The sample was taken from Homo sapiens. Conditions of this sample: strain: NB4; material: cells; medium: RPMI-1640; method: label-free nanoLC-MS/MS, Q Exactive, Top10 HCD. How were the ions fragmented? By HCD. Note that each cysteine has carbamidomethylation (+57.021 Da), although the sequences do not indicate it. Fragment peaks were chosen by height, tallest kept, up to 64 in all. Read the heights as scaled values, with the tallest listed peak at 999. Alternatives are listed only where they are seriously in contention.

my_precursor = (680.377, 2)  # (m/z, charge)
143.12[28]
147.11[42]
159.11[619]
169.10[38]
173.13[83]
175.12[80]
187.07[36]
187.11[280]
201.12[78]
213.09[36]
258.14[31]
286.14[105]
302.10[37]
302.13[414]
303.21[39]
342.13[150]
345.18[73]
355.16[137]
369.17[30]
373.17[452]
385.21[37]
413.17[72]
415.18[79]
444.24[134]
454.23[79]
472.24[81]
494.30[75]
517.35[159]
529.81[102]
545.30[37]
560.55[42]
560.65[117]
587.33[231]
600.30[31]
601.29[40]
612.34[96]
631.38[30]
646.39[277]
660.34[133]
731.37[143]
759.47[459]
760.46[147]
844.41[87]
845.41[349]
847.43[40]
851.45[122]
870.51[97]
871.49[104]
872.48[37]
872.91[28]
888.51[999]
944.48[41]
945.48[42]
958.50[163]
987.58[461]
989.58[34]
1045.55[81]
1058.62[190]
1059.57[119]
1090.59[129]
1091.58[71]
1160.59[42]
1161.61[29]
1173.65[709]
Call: SVDAVEIETLRK
P(correct): 99%
Molecular formula: C58H102N16O21; Explained intensity: 70%; Protein's organism: Homo sapiens; Neutral mass: 1358.739 Da; Residues the ladder does not order: S1-V2, T9-L10
Ions assigned:
143.12[28] ?
147.11[42] y1
159.11[619] a2
169.10[38] b2-H2O
173.13[83] ?
175.12[80] ?
187.07[36] int. DA
187.11[280] b2
201.12[78] ?
213.09[36] ?
258.14[31] ?
286.14[105] int. VDA
302.10[37] ?
302.13[414] b3
303.21[39] y2
342.13[150] ?
345.18[73] a4
355.16[137] b4-H2O
369.17[30] ?
373.17[452] b4
385.21[37] int. VDAV
413.17[72] ?
415.18[79] int. DAVE
444.24[134] a5
454.23[79] b5-H2O
472.24[81] b5
494.30[75] y8 2+
517.35[159] y4
529.81[102] y9 2+
545.30[37] ?
560.55[42] ?
560.65[117] ?
587.33[231] y10 2+
600.30[31] ?
601.29[40] ?
612.34[96] ?
631.38[30] ?
646.39[277] y5
660.34[133] ?
731.37[143] ?
759.47[459] y6
760.46[147] ?
844.41[87] ?
845.41[349] ?
847.43[40] ?
851.45[122] ?
870.51[97] y7-H2O
871.49[104] y7-NH3
872.48[37] ?
872.91[28] ?
888.51[999] y7
944.48[41] ?
945.48[42] ?
958.50[163] ?
987.58[461] y8
989.58[34] ?
1045.55[81] ?
1058.62[190] y9
1059.57[119] ?
1090.59[129] ?
1091.58[71] ?
1160.59[42] ?
1161.61[29] ?
1173.65[709] y10